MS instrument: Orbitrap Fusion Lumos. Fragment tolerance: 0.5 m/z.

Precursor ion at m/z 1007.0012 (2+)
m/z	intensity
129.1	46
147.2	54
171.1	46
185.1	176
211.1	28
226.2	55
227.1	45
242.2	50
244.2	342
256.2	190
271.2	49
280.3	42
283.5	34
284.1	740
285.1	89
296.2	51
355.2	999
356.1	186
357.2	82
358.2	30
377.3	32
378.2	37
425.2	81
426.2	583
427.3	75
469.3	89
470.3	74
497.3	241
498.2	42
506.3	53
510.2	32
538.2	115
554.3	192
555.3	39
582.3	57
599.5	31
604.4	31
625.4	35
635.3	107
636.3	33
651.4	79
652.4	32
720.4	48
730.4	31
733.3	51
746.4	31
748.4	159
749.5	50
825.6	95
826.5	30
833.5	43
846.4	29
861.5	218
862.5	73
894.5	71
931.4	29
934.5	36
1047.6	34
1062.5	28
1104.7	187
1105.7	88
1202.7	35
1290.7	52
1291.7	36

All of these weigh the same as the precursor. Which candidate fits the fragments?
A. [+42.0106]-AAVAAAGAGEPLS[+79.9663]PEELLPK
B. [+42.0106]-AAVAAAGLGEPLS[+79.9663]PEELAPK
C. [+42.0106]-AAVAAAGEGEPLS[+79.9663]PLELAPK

Option A, [+42.0106]-AAVAAAGAGEPLS[+79.9663]PEELLPK.

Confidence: 99%
Ions assigned:
129.1,y1-18
147.2,y1
185.1,b2
226.2,y2-18
244.2,y2
256.2,a3
284.1,b3
355.2,b4
356.1,b4 M+1
357.2,y3
426.2,b5
427.3,b5 M+1
469.3,a6
470.3,y4
497.3,b6
498.2,b6 M+1
554.3,b7
555.3,b7 M+1
582.3,y5-17
599.5,y5
625.4,b8
730.4,y13^2+
825.6,y7
826.5,y7 M+1
894.5,y8-98
1104.7,y10-98
1202.7,y10
1290.7,y12-98
1291.7,y12-98 M+1